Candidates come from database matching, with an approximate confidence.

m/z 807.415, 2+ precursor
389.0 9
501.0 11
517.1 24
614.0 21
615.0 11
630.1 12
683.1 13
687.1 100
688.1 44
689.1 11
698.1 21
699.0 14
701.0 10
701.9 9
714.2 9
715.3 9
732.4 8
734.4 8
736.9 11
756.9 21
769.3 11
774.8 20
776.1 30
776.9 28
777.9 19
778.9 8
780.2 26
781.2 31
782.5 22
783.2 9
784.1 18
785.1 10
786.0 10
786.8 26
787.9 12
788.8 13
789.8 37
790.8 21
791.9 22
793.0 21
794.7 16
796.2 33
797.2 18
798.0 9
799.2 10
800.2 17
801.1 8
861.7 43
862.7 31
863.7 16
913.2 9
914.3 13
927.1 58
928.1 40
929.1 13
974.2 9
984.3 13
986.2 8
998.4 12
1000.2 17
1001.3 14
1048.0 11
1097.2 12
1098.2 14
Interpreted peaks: 389.0 (y4), 501.0 (b4), 517.1 (y5), 614.0 (b5), 630.1 (y6), 683.1 (b6-18), 687.1 (y7), 688.1 (y7 isotope), 701.0 (b6), 796.2 (b7-18), 797.2 (b7-18 isotope), 800.2 (y8), 801.1 (y8 isotope), 913.2 (y9), 927.1 (b8), 928.1 (b8 isotope), 984.3 (b9), 1000.2 (y10), 1001.3 (y10 isotope), 1097.2 (b10)
Likeliest peptide: [Gln->pyro-Glu]-QEMELSLIGLQNAGK
Match confidence: 99%
Modifications: cyclisation to pyroglutamate on the N-terminus; Chemical formula: C69H116N18O24S; Matched intensity: 40%; Backbone bonds with an ion: 8 of 14; Measured neutral mass: 1612.815 Da; Order taken from the database: Q1-E4, N12-K15

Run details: The sample was digested using trypsin. The fragments were produced by CID. Fragment tolerance: 0.5 m/z.